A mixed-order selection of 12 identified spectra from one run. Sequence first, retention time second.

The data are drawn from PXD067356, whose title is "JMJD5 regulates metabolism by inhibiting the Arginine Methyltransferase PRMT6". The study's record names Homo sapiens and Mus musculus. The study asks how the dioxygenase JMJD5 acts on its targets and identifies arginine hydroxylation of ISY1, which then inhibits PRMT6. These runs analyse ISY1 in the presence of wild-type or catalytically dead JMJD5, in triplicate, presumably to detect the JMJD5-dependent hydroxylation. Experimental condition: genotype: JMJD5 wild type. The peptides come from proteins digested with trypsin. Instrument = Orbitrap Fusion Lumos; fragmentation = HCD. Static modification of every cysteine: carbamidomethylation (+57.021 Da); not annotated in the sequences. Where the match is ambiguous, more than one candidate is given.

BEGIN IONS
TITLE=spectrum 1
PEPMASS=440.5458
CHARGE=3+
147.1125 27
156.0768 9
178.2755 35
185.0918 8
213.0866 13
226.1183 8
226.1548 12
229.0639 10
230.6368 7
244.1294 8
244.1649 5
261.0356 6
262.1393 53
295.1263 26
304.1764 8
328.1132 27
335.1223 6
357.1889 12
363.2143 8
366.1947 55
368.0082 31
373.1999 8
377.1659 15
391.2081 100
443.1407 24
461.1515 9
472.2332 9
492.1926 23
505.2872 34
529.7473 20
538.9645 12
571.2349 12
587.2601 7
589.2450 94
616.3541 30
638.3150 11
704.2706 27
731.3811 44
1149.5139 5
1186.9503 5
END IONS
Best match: RFSPKDPDDDK (almost certain)
Marked peaks: 147.11: y(1) | 262.14: y(2) | 377.17: y(3) | 492.19: y(4) | 589.25: y(5) | 295.13: y(5)^2 | 704.27: y(6) | 304.18: b(2) | 391.21: b(3) | 616.35: b(5) | 731.38: b(6) | 366.19: b(6)^2 | 472.23: b(8)^2 | 529.75: b(9)^2 | 587.26: b(10)^2 | 244.13: y(2)-18 | 571.23: y(5)-18 | 373.20: b(3)-18 | 357.19: b(6)-18^2 | 363.21: a(3) | 185.09: SP internal | 213.09: DP internal | 226.15: PK internal | 328.11: DPD internal | 443.14: DPDD internal
tR = 15.8 min

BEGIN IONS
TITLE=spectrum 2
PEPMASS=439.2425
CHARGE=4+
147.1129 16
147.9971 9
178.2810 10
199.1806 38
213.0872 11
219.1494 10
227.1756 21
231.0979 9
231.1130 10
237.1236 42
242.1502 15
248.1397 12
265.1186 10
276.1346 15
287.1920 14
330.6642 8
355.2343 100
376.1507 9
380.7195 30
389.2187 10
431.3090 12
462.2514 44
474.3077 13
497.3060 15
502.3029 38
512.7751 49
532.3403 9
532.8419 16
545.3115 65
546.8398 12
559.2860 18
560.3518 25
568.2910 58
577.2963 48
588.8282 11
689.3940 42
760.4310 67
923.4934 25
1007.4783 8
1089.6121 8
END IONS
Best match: IIQFVETYAEERKK (almost certain)
Marked peaks: 147.11: y(1) | 431.31: y(3) | 560.35: y(4) | 689.39: y(5) | 760.43: y(6) | 380.72: y(6)^2 | 923.49: y(7) | 462.25: y(7)^2 | 512.78: y(8)^2 | 577.30: y(9)^2 | 227.18: b(2) | 355.23: b(3) | 502.30: b(4) | 568.29: y(9)-18^2 | 199.18: a(2) | 474.31: a(4) | 213.09: ET-18 internal | 231.10: ET internal | 237.12: TY-28 internal | 242.15: IQ internal | 248.14: QF-28 internal | 265.12: TY internal | 276.13: QF internal | 389.22: IQF internal
tR = 32.5 min

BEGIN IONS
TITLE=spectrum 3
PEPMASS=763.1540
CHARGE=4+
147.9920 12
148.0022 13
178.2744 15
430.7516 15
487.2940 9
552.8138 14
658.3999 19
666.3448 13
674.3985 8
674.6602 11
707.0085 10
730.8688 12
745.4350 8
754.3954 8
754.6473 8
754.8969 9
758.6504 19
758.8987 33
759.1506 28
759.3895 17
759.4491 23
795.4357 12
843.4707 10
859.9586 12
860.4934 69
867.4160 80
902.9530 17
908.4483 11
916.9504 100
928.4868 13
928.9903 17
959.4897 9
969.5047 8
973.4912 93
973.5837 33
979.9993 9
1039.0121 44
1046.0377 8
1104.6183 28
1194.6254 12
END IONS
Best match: RIGYLAASQSFHEGTDVIMLTTNQIRK (almost certain)
Marked peaks: 658.40: y(5) | 759.45: y(6) | 860.49: y(7) | 430.75: y(7)^2 | 973.58: y(8) | 487.29: y(8)^2 | 1104.62: y(9) | 552.81: y(9)^2 | 795.44: y(14)^2 | 859.96: y(15)^2 | 928.49: y(16)^2 | 674.40: b(6) | 745.44: b(7) | 1194.63: b(11) | 666.34: b(12)^2 | 730.87: b(13)^2 | 867.42: b(16)^2 | 916.95: b(17)^2 | 973.49: b(18)^2 | 1039.01: b(19)^2 | 843.47: y(7)-17 | 758.65: precursor-18^4 | 758.90: precursor-17^4 | 759.15: precursor-17^4 13C | 928.99: y(16)^2 13C
tR = 52.9 min

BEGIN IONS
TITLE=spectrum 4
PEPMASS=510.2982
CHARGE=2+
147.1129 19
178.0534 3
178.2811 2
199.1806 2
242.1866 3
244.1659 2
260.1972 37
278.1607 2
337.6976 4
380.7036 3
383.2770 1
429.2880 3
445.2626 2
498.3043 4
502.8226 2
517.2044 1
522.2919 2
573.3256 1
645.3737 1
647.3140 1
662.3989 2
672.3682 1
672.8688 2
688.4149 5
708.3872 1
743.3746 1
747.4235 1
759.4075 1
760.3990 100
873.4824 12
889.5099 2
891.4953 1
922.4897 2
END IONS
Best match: LLRDFDIK (almost certain)
Marked peaks: 147.11: y(1) | 260.20: y(2) | 522.29: y(4) | 383.28: b(3) | 498.30: b(4) | 645.37: b(5) | 760.40: b(6) | 380.70: b(6)^2 | 873.48: b(7) | 242.19: y(2)-18 | 743.37: b(6)-17 | 199.18: a(2)
tR = 31.7 min

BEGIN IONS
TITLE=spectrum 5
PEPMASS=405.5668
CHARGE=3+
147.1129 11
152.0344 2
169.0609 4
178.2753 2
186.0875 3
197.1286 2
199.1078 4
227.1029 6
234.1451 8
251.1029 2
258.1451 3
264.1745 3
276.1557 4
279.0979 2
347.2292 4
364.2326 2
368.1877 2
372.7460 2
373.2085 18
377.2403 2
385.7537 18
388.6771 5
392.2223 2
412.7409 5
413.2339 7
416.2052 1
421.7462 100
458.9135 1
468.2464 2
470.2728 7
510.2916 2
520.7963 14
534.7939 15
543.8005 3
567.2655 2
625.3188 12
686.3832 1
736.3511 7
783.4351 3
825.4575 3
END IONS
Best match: RLTRISDPEK (almost certain)
Marked peaks: 147.11: y(1) | 276.16: y(2) | 373.21: y(3) | 264.17: b(4)^2 | 364.23: b(6)^2 | 421.75: b(7)^2 | 470.27: b(8)^2 | 534.79: b(9)^2 | 258.15: y(2)-18 | 520.80: y(9)-18^2 | 825.46: b(7)-17 | 412.74: b(7)-18^2 | 413.23: b(7)-17^2 | 199.11: PE-28 internal | 227.10: PE internal
tR = 17.7 min

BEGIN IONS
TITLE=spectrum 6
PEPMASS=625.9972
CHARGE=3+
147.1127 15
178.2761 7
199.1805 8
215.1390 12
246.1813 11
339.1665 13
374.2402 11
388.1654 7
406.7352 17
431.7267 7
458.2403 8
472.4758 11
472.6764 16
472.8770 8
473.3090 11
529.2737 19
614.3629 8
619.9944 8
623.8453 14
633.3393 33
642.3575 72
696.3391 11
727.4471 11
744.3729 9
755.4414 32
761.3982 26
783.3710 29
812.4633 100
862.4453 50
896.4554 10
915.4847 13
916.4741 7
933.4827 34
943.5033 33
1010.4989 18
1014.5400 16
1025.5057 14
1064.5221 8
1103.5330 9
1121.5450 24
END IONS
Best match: RVGDTLLGMATQCVQVK (almost certain)
Marked peaks: 147.11: y(1) | 246.18: y(2) | 374.24: y(3) | 473.31: y(4) | 633.34: y(5) | 761.40: y(6) | 862.45: y(7) | 431.73: y(7)^2 | 933.48: y(8) | 1064.52: y(9) | 1121.55: y(10) | 529.27: b(5) | 642.36: b(6) | 755.44: b(7) | 812.46: b(8) | 406.74: b(8)^2 | 943.50: b(9) | 1014.54: b(10) | 744.37: y(6)-17 | 458.24: y(8)-18^2 | 1103.53: y(10)-18 | 614.36: a(6) | 727.45: a(7) | 619.99: precursor-18^3 | 215.14: TL internal | 388.17: QCV internal
tR = 40.5 min

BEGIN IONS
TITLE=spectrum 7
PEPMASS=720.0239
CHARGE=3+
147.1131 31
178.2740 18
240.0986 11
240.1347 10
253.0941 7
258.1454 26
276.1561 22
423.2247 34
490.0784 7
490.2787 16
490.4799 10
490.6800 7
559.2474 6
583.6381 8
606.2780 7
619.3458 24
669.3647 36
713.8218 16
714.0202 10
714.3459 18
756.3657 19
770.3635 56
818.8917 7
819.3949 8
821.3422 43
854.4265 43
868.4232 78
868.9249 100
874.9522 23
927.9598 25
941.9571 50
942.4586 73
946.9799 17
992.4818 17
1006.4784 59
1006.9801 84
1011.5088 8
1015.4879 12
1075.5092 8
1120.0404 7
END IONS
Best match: RGESEFDSFRQSLPVFEK (almost certain)
Marked peaks: 147.11: y(1) | 276.16: y(2) | 423.22: y(3) | 619.35: y(5) | 669.36: y(11)^2 | 559.25: b(5) | 821.34: b(7) | 606.28: b(10)^2 | 713.82: b(12)^2 | 770.36: b(13)^2 | 818.89: b(14)^2 | 868.42: b(15)^2 | 941.96: b(16)^2 | 1006.48: b(17)^2 | 258.15: y(2)-18 | 992.48: y(17)-18^2 | 714.02: precursor-18^3 | 714.35: precursor-17^3 | 819.39: b(14)^2 13C | 868.92: b(15)^2 13C | 942.46: b(16)^2 13C | 1006.98: b(17)^2 13C
tR = 41.1 min

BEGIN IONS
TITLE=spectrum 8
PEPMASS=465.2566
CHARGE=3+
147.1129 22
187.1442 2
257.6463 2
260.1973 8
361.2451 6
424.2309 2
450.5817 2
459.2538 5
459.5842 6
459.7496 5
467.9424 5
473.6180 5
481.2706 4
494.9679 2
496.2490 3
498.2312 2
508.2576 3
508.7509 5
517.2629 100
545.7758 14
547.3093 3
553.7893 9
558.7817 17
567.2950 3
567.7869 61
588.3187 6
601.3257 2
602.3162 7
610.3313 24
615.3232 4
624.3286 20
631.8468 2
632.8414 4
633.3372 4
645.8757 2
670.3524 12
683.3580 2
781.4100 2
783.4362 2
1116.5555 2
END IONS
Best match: NSRRVSFADTIK (almost certain)
Marked peaks: 147.11: y(1) | 260.20: y(2) | 361.25: y(3) | 547.31: y(5) | 781.41: y(7) | 257.65: b(4)^2 | 424.23: b(7)^2 | 459.75: b(8)^2 | 517.26: b(9)^2 | 567.79: b(10)^2 | 624.33: b(11)^2 | 631.85: y(11)-17^2 | 683.36: b(6)-17 | 508.26: b(9)-18^2 | 508.75: b(9)-17^2 | 1116.56: b(10)-18 | 558.78: b(10)-18^2 | 615.32: b(11)-18^2 | 459.25: precursor-18^3 | 459.58: precursor-17^3
tR = 23.8 min

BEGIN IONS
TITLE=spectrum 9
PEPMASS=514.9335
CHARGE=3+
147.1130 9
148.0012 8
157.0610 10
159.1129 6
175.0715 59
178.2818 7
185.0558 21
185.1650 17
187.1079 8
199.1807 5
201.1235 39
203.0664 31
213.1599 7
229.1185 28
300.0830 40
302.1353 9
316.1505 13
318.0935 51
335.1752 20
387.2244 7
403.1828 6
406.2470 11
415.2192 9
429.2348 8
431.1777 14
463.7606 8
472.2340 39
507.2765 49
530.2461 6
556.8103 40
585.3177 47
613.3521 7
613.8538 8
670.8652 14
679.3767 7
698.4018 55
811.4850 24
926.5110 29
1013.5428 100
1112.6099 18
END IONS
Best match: DSDLVSDILIHGMK (almost certain)
Marked peaks: 147.11: y(1) | 335.18: y(3) | 472.23: y(4) | 585.32: y(5) | 698.40: y(6) | 811.49: y(7) | 406.25: y(7)^2 | 926.51: y(8) | 463.76: y(8)^2 | 1013.54: y(9) | 507.28: y(9)^2 | 1112.61: y(10) | 556.81: y(10)^2 | 613.35: y(11)^2 | 670.87: y(12)^2 | 203.07: b(2) | 318.09: b(3) | 431.18: b(4) | 530.25: b(5) | 185.06: b(2)-18 | 300.08: b(3)-18 | 175.07: a(2) | 403.18: a(4) | 159.11: VS-28 internal | 185.17: LV-28 internal | 187.11: VS internal | 201.12: DL-28 internal | 213.16: LV internal | 229.12: DL internal | 302.14: VSD internal | 316.15: SDL internal | 415.22: SDLV internal | 429.23: SDIL internal | 613.85: y(11)^2 13C
tR = 48.2 min

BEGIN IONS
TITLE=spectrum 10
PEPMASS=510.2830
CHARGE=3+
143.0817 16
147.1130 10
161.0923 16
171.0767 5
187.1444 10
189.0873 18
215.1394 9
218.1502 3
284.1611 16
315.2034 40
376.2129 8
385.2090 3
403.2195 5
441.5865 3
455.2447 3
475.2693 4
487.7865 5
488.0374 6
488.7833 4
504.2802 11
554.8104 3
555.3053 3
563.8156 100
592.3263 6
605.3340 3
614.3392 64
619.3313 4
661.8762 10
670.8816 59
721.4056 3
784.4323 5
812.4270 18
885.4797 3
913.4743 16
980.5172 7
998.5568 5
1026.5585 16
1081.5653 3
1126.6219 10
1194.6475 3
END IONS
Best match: STLTPTQRESIPAK (almost certain)
Marked peaks: 147.11: y(1) | 218.15: y(2) | 315.20: y(3) | 1126.62: y(10) | 563.82: y(10)^2 | 614.34: y(11)^2 | 670.88: y(12)^2 | 721.41: y(13)^2 | 189.09: b(2) | 403.22: b(4) | 885.48: b(8) | 554.81: y(10)-18^2 | 555.31: y(10)-17^2 | 605.33: y(11)-18^2 | 661.88: y(12)-18^2 | 171.08: b(2)-18 | 284.16: b(3)-18 | 385.21: b(4)-18 | 161.09: a(2) | 504.28: precursor-18^3 | 187.14: TL-28 internal | 215.14: TL internal
tR = 23.5 min

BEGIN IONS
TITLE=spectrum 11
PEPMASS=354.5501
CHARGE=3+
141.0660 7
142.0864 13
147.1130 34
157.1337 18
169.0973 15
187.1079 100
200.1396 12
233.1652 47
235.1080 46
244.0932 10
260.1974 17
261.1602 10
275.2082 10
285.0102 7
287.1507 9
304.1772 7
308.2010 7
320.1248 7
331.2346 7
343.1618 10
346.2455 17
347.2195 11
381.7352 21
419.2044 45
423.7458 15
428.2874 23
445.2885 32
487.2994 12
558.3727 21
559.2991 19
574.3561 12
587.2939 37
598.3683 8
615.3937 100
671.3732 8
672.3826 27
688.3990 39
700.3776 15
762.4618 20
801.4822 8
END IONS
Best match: LFLNEVAKK (almost certain)
Marked peaks: 147.11: y(1) | 275.21: y(2) | 346.25: y(3) | 574.36: y(5) | 688.40: y(6) | 801.48: y(7) | 261.16: b(2) | 428.29: y(4)-17 | 671.37: y(6)-17 | 233.17: a(2) | 343.16: NEV internal
Probably co-isolated: LADFGLARAK [z=3] - 445.29: y(4) | 558.37: y(5) | 615.39: y(6) | 762.46: y(7)
tR = 29.4 min

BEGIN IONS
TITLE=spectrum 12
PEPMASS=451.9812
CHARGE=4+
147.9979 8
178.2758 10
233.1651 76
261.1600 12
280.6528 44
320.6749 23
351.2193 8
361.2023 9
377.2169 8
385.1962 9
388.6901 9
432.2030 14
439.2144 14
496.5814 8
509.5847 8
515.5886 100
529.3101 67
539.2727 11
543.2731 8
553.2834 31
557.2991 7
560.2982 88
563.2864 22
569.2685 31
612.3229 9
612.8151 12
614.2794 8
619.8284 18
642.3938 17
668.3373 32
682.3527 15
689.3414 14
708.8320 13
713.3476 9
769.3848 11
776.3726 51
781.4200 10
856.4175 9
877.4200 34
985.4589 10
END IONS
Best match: FLGPREEVTSEPRCK (almost certain)
Marked peaks: 560.30: y(4) | 280.65: y(4)^2 | 689.34: y(5) | 776.37: y(6) | 388.69: y(6)^2 | 877.42: y(7) | 439.21: y(7)^2 | 496.58: y(12)^3 | 515.59: y(13)^3 | 553.28: y(14)^3 | 261.16: b(2) | 543.27: y(4)-17 | 233.17: a(2)
tR = 24.7 min